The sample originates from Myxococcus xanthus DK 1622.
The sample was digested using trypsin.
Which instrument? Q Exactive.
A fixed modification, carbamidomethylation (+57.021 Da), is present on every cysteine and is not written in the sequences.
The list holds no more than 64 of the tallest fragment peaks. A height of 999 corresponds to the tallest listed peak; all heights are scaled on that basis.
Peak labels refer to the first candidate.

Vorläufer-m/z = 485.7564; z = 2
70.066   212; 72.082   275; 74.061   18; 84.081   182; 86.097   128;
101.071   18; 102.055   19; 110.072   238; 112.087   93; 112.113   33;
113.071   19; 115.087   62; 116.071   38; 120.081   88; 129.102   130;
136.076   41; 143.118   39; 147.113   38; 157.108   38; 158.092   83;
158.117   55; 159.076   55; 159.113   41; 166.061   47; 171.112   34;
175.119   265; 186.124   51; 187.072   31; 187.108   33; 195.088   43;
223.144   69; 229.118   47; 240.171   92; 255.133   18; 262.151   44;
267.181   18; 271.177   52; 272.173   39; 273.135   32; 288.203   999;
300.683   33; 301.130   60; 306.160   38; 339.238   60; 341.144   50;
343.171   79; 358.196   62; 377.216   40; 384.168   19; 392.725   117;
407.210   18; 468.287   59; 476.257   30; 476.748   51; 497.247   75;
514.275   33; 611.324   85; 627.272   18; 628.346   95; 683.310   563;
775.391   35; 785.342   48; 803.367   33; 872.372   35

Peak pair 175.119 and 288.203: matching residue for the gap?
Peak-to-peak difference 113.084; matches leucine or isoleucine (L/I), residue mass 113.084.

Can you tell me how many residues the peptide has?
Residues: 8.

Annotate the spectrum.
y1 (175.12) | y2 (288.20) | y5 (628.35) | y6++ (392.73) | b2 (187.07) | b3 (343.17) | b6 (683.31) | y1-H2O (157.11) | y1-NH3 (158.09) | y2-NH3 (271.18) | y5-NH3++ (306.16) | a2 (159.08) | precursor-H2O++ (476.75) | internal DL (229.12) | internal PQD (341.14) | internal DRPQ (497.25) | immonium P (70.07) | immonium L/I (86.10) | immonium Q (101.07) | immonium R-NH3 (112.09)

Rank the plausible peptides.
ADRPQDLR (confident)

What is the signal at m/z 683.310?
You are looking at b6 at m/z 683.310, which corresponds to the first 6 residues (ADRPQD), charge 1+.

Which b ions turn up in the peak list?
b2, b3 and b6.